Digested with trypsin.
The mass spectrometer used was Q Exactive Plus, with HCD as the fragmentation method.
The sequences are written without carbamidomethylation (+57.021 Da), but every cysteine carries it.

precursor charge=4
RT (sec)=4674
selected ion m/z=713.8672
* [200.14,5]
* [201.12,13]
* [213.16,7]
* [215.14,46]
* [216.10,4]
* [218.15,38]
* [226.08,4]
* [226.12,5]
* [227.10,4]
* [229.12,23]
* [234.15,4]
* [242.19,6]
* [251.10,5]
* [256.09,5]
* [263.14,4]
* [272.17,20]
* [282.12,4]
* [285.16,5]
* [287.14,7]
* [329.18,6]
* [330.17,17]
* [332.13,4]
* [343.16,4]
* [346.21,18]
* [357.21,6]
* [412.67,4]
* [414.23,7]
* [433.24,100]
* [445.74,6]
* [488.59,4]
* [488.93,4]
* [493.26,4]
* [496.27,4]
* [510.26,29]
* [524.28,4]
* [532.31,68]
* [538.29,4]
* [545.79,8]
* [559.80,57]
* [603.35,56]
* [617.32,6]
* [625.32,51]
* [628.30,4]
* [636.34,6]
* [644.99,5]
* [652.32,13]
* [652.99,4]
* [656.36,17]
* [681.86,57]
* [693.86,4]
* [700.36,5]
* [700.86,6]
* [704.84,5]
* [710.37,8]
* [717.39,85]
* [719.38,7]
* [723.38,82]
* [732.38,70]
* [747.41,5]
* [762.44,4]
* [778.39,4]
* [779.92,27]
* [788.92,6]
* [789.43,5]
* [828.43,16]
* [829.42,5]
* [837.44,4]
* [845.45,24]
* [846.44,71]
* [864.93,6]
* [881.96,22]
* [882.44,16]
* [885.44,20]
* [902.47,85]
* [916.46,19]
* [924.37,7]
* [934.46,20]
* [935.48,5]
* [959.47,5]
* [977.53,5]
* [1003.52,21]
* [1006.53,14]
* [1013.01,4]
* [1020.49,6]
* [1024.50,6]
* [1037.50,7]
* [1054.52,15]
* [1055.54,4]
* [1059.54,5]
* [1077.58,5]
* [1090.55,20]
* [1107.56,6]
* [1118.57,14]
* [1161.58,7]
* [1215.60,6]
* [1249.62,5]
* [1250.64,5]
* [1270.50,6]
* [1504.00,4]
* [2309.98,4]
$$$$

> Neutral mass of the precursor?
2851.440 Da = 4 × (m/z − 1.00728).

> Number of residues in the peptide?
The peptide is 27 residues long.

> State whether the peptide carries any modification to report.
No.

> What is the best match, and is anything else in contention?
KLDVEAPHEVMLTIDASTGQNAVSQAK
Conf.: 99%

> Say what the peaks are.
433.24 [y4], 717.39 [y7], 902.47 [y9], 723.38 [b13-H2O^2], 846.44 [b15^2], 732.38 [b13^2], 532.31 [y5], 681.86 [b12^2], 559.80 [b10^2], 603.35 [y6], 625.32 [b11^2], 215.14 [internal LT], 218.15 [y2], 510.26 [b9^2], 779.92 [b14-H2O^2], 845.45 [y8], 229.12 [internal LD], 881.96 [b16^2], 1003.52 [y10], 1090.55 [y11], 885.44 [y9-NH3], 916.46 [b17-H2O^2], 346.21 [y3], 330.17 [internal TID], 656.36 [b6], 828.43 [y8-NH3], 1118.57 [b10], 201.12 [y2-NH3], 414.23 [y8-H2O^2], 287.14 [internal TGQ], 1161.58 [y12], 242.19 [b2], 617.32 [b17^3], 329.18 [y3-NH3], 445.74 [b8^2], 788.92 [b14^2], 357.21 [b3], 1249.62 [b11], 700.36 [y7-NH3], 285.16 [internal NAV], 1059.54 [b20-H2O^2], 200.14 [y2-H2O], 488.93 [b13^3+i], 216.10 [internal SQ], 488.59 [b13^3], 837.44 [b15-H2O^2], 493.26 [y10-H2O^2]

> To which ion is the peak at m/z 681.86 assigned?
What appears at m/z 681.86 is b12^2, namely the first 12 residues (KLDVEAPHEVML), charge 2+.

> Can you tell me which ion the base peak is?
m/z 433.24 is labelled y4, which refers to the last 4 residues (SQAK), charge 1+.

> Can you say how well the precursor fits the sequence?
m/z calculated: 713.8669. Resulting error: +0.4 ppm.